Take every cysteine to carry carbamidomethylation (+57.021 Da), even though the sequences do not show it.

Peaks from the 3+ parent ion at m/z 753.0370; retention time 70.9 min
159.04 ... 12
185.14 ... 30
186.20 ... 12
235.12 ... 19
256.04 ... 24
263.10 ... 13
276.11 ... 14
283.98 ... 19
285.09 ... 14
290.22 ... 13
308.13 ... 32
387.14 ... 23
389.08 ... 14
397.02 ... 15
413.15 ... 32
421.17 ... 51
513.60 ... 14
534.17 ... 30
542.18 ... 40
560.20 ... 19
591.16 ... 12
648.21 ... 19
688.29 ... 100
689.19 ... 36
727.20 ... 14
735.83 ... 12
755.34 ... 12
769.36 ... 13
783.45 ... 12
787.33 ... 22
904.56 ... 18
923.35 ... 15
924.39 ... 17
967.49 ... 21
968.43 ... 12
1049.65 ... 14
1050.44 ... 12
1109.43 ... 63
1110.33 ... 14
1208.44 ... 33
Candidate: HGLILNCDADVYVVPWEEK
Probability: 0.99
Modifications: only the fixed ones; Molecular formula: C102H153N25O31S; Mass error: +0.3 ppm; Matched intensity: 55%; Bonds covered: 11 of 18; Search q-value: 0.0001; Neutral mass: 2256.089 Da; Residues whose order the peaks leave open: H1-L3, C7-D8, A9-D10, Y12-V13, W16-E17, E18-K19
Identified fragments:
* 159.04 = imm W
* 276.11 = y2
* 308.13 = b3
* 387.14 = y3-H2O
* 421.17 = b4
* 534.17 = b5
* 591.16 = y4
* 648.21 = b6
* 688.29 = y5
* 689.19 = y5 isotope
* 735.83 = b13^2+
* 769.36 = y6-H2O
* 787.33 = y6
* 923.35 = b8
* 1109.43 = b10
* 1110.33 = b10 isotope
* 1208.44 = b11

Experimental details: Proteolytic enzyme: trypsin. For these spectra the fragmentation method was HCD. MS2 resolution: low (0.5 m/z tolerance).